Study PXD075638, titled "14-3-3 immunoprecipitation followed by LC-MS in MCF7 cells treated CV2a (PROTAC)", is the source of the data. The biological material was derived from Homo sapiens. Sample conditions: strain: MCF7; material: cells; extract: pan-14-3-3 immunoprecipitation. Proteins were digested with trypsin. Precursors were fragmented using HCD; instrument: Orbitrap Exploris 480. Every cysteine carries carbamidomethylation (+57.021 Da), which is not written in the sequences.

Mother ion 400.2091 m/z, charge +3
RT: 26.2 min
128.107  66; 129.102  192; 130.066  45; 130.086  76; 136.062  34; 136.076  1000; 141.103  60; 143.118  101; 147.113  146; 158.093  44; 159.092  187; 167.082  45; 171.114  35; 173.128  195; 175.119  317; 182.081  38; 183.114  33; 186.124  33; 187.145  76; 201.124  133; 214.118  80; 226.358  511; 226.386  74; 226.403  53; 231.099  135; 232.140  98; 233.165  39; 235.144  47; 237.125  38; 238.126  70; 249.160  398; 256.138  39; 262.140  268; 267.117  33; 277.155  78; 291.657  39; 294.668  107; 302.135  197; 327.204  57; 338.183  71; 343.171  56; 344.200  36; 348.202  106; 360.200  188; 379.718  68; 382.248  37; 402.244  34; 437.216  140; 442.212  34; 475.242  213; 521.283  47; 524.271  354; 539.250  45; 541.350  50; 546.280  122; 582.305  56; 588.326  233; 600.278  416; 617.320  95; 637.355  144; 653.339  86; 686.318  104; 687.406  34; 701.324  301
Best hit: PLHYAAWQGR [confident, 99%]
Modified residues: none
Theoretical neutral mass: 1197.6043 Da
Precursor mass error: +1.0 ppm
Explained intensity: 32%
Bond coverage: 7 of 9
Precursor neutral mass: 1197.605 Da
Order taken from the database: P1-H3
Fragment ions: 175.119 is y1, 232.140 is y2, 360.200 is y3, 546.280 is y4, 617.320 is y5, 348.202 is b3, 256.138 is b4^2+, 582.305 is b5, 291.657 is b5^2+, 653.339 is b6, 158.093 is y1-17, 343.171 is y3-17, 475.242 is b8-18^2+, 136.076 is imm. Y, 159.092 is imm. W